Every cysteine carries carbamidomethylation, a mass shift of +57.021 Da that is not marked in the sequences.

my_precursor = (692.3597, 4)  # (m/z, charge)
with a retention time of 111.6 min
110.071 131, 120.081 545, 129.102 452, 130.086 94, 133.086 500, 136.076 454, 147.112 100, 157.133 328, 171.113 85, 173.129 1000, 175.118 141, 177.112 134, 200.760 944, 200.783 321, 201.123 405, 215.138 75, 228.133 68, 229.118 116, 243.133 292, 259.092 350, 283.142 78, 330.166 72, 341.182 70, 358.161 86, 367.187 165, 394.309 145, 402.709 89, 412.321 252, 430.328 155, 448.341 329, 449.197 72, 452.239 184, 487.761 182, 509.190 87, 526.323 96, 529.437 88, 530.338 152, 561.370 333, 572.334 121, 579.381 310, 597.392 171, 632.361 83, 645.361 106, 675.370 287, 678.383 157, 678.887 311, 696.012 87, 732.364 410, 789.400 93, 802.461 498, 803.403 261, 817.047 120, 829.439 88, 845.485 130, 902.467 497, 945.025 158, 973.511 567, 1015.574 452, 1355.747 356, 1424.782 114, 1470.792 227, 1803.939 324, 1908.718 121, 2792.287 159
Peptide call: TVEEVLEYFSVDPDKGLSIDQVKR (strong)
Modified residues: none
Chemical formula: C123H196N30O42
Calculated mass: 2765.4123 Da
Cleavages seen: 10 of 23
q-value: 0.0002
Organism: Apis mellifera
Precursor neutral mass: 2765.410 Da
Order not shown by the fragments: T1-V2, E4-Y8, F9-V11, P13-K15, G16-L17, S18-I19, Q21-K23
Interpreted peaks: 120.08 -> immonium F | 136.08 -> immonium Y | 173.13 -> a2 | 175.12 -> y1 | 201.12 -> b2 | 330.17 -> b3 | 341.18 -> internal PDK | 358.16 -> internal VEE | 530.34 -> y4 | 645.36 -> y5 | 678.38 -> y12²⁺ | 845.49 -> y7 | 902.47 -> y16²⁺ | 1015.57 -> y9 | 1355.75 -> y12 | 1470.79 -> y13 | 1803.94 -> y16

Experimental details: The biological source of the sample is Apis mellifera. Nurse bee antennae homogenized in liquid nitrogen, urea/thiourea/CHAPS lysis, trypsin digestion, high pH reversed-phase fractionation into 7 fractions; nano-LC-MS/MS on Q Exactive HF with EASY-nLC 1200; label-free quantification in PEAKS. Protease used: trypsin.